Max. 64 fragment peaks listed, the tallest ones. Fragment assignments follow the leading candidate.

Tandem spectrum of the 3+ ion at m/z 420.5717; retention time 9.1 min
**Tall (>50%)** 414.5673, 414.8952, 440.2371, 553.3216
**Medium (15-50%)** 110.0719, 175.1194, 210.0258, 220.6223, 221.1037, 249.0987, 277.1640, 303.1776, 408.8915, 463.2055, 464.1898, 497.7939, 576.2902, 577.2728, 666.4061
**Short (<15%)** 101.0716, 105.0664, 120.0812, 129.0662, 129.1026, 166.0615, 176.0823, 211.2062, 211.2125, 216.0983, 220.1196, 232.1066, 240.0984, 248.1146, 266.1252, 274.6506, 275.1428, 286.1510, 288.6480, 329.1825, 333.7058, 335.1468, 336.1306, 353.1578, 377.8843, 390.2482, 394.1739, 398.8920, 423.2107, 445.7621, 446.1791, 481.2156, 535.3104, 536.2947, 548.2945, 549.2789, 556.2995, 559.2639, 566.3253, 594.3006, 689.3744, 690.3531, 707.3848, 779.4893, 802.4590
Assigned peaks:
101.07  a1
110.07  imm(H)
175.12  y1
216.10  internal SQ
220.62  y3 2+
232.11  b4-H2O 2+
248.11  b2-H2O
249.10  b2-NH3
266.13  b2
277.16  y4 2+
286.15  y2-NH3
288.65  b5-H2O 2+
303.18  y2
329.18  internal SQL
333.71  y5 2+
335.15  b3-H2O
336.13  b3-NH3
353.16  b3
377.88  y9 3+
390.25  y6 2+
414.57  precursor-H2O 3+
414.90  precursor-NH3 3+
423.21  y3-NH3
440.24  y3
445.76  y7-NH3 2+
463.21  b4-H2O
464.19  b4-NH3
481.22  b4
497.79  y8 2+
535.31  y4-H2O
536.29  y4-NH3
553.32  y4
566.33  y9 2+
576.29  b5-H2O
577.27  b5-NH3
594.30  b5
666.41  y5
689.37  b6-H2O
690.35  b6-NH3
707.38  b6
779.49  y6
802.46  b7-H2O
Suggested sequence: QHSQLIIHQR
Confidence in the match: moderate, 80%
Other contenders: QHSQLILHQR [very low, 15%]
Neutral mass: 1258.693 Da

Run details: organism=Homo sapiens. Conditions of this sample: strain: U2OS; material: cells; method: Q Exactive HF; fraction: F5. The digesting enzyme was trypsin. MS2 fragmentation method: HCD.